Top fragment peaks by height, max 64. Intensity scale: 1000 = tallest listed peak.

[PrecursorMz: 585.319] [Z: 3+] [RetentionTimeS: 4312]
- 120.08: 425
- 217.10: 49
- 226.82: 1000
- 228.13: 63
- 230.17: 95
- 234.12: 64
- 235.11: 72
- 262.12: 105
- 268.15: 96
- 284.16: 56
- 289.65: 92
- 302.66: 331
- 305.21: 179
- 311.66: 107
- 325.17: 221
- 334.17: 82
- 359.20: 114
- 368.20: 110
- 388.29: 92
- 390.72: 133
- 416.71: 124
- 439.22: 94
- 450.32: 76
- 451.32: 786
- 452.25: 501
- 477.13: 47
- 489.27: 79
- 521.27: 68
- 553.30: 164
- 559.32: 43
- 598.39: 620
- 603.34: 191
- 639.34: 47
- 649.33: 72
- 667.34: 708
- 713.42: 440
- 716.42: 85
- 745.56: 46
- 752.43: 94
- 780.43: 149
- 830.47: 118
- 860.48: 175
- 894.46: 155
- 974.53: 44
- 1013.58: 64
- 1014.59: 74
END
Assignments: 451.32 is y(1) +K(+304.21), 598.39 is y(2) +F, 713.42 is y(3) +D, 860.48 is y(4) +F, 974.53 is y(5) +N, 452.25 is b(1) +(+304.21)-M(+15.99), 553.30 is b(2) +T, 667.34 is b(3) +N, 780.43 is b(4) +I, 894.46 is b(5) +N, 603.34 is b(3)-CH4SO, 649.33 is b(3)-H2O, 716.42 is b(4)-CH4SO, 830.47 is b(5)-CH4SO, 639.34 is a(3), 752.43 is a(4), 228.13 is NI internal, 234.12 is NF-CO internal, 262.12 is NF internal, 120.08 is F immonium, 305.21 is tag ion
Suggested sequence: (+304.21)-M(+15.99)TNINFDFK(+304.21) (confidence 0.99)
Monoisotopic mass: 1752.9366 Da; Share of listed intensity explained: 61%; Cleavages seen: 8 of 8; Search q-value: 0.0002; Residues whose order the peaks leave open: none

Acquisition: The sample derives from Bdellovibrio bacteriovorus HD100. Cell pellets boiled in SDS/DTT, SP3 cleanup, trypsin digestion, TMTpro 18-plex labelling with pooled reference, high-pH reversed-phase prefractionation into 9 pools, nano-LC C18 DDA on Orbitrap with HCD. The enzyme used for digestion was trypsin. The data come from Orbitrap Fusion Lumos.